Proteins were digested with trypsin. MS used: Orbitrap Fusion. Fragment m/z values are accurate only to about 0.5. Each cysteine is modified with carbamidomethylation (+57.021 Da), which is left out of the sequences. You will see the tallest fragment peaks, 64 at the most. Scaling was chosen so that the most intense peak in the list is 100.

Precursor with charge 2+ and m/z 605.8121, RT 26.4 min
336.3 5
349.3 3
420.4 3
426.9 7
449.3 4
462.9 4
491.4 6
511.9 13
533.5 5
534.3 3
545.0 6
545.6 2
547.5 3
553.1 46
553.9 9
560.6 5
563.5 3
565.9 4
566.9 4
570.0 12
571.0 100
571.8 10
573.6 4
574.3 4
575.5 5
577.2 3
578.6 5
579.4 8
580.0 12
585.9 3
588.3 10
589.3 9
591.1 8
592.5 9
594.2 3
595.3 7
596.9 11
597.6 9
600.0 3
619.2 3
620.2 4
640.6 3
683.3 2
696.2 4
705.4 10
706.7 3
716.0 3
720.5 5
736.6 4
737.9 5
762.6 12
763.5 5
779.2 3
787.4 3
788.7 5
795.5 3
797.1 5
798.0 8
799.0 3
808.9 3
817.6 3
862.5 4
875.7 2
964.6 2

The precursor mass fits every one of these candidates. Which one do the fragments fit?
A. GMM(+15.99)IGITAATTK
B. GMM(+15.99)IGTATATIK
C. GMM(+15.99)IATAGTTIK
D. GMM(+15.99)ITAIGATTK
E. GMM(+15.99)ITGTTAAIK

Answer: A
Match counts for b and y ions: 14 for A, 9 for B, 6 for C, 9 for D and 7 for E.

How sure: probable
Annotated peaks: 349.3 (y3); 420.4 (y4); 491.4 (y5); 592.5 (y6); 705.4 (y7); 762.6 (y8); 875.7 (y9); 511.9 (y10²⁺); 336.3 (b3); 449.3 (b4); 720.5 (b7); 862.5 (b9); 596.9 (precursor-H2O²⁺)